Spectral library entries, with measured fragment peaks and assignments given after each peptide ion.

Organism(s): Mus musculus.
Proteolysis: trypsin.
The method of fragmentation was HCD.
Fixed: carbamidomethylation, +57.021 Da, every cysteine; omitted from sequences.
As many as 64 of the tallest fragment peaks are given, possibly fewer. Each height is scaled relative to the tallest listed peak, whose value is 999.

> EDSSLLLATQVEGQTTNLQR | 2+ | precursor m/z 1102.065
175.119 120 y1
227.175 57 internal LL
243.133 43
270.144 74 internal SSL-H2O
288.154 60 internal SSL
296.196 43 internal SLL-H2O
303.177 124 y2
314.206 46 internal SLL
358.160 60
365.109 42
383.119 82
385.171 72
401.130 120 b4-H2O
401.238 68 internal SSLL
403.186 57
416.260 105 y3
419.139 47 b4
486.219 87
487.206 50
496.202 131
498.261 41
504.229 93 a5
514.214 269 b5-H2O
516.267 116
530.305 124 y4
532.224 205 b5
582.276 63
600.288 57
609.284 69
617.313 80 a6
627.297 260 b6-H2O
629.352 58
631.353 138 y5
645.308 285 b6
698.334 74
716.343 80
722.371 40
732.399 262 y6
740.381 138 b7-H2O
758.391 139 b7
811.420 77 b8-H2O
829.430 102 b8
860.461 95 y7
912.465 79 b9-H2O
917.478 564 y8
930.476 41 b9
1028.509 41 y9-H2O
1029.499 46 y9-NH3
1046.521 622 y9
1145.589 524 y10
1157.604 53 b11
1255.637 42 y11-H2O
1256.628 99 y11-NH3
1273.648 411 y11
1356.690 43 y12-H2O
1357.677 64 y12-NH3
1374.697 889 y12
1427.725 121 y13-H2O
1428.709 124 y13-NH3
1445.733 999 y13
1540.808 76 y14-H2O
1541.804 80 y14-NH3
1558.819 578 y14
1671.901 188 y15
Chance of being right: 99%